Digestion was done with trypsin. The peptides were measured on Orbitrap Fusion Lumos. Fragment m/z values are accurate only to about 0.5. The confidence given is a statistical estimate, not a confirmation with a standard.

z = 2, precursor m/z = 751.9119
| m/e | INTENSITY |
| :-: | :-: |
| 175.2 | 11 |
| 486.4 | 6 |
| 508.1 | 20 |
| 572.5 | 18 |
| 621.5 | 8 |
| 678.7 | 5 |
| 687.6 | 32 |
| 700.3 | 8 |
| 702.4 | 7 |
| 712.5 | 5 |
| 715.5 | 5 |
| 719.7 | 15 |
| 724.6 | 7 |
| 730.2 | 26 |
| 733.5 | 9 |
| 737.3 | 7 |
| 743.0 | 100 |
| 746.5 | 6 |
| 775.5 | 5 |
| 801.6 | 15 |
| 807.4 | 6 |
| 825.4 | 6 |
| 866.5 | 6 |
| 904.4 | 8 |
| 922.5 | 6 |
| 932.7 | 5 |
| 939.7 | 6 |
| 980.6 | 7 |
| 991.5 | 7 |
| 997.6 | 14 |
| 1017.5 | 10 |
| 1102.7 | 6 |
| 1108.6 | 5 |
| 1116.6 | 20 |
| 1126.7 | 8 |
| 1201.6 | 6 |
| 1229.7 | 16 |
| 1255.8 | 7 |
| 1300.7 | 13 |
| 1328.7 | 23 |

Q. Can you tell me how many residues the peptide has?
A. Length: 13 residues.

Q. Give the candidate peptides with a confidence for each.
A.
* ETEEGRTTIVLVR - firm, 99%

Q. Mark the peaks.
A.
y1	175.2
y4	486.4
y9++	508.1
y10++	572.5
y12++	687.6
b6	702.4
precursor-H2O++	743.0
y7	801.6
b8	904.4
y8-H2O	939.7
y9-NH3	997.6
b9	1017.5
b10	1116.6
y10-NH3	1126.7
a11	1201.6
b11	1229.7
y11-NH3	1255.8
a12	1300.7
b12	1328.7

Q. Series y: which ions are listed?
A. y1, y4, y7, y9, y10 and y12.

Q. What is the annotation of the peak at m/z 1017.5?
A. What appears at m/z 1017.5 is b9, namely the first 9 residues (ETEEGRTTI), charge 1+.